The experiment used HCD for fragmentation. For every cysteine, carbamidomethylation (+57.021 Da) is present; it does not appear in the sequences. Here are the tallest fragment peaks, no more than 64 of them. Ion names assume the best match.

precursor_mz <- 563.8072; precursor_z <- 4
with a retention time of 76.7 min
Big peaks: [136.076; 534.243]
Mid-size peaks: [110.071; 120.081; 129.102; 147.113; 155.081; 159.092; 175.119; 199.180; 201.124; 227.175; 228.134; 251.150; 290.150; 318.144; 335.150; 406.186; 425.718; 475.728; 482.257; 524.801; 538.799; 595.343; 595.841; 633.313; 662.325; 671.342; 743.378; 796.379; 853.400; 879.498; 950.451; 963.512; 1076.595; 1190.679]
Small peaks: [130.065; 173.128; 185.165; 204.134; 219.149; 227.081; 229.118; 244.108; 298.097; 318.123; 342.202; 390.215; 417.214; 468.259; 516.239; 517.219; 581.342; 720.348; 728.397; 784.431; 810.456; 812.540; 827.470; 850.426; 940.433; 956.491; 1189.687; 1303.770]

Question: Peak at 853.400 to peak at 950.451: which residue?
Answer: It works out to 97.051, which fits proline (P) (residue mass 97.053).

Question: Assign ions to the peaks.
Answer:
136.076  imm(Y)
534.243  y4
633.313  y5
538.799  b9^2
482.257  b8^2
950.451  y8
406.186  y3
853.400  y7
175.119  y1
155.081  internal PG
318.144  internal PGY
595.841  b10^2+i
595.343  b10^2
425.718  b7^2
963.512  b8
796.379  y6
201.124  internal DI-CO
110.071  imm(H)
228.134  internal VQ
475.728  y8^2
1076.595  b9
227.175  internal IL
335.150  y2
199.180  internal IL-CO
318.123  y2-NH3
1189.687  b10
298.097  b2
229.118  internal DI
342.202  internal DIL
517.219  y4-NH3
850.426  b7
417.214  internal PGYV
516.239  y4-H2O
810.456  b14^2

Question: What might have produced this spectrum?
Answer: HCKPLVDILILPGYVQACR
Estimated confidence: 99%

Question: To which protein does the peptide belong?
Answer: Claudin-11 (CLDN11, O75508), residues 64 to 82.

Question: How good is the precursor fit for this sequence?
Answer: Theoretical m/z = 563.8065, thus error = +1.2 ppm.

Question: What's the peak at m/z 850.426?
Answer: m/z 850.426 is b7: the first 7 residues (HCKPLVD), charge 1+.

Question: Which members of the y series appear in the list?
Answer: y1, y2, y3, y4, y5, y6, y7 and y8.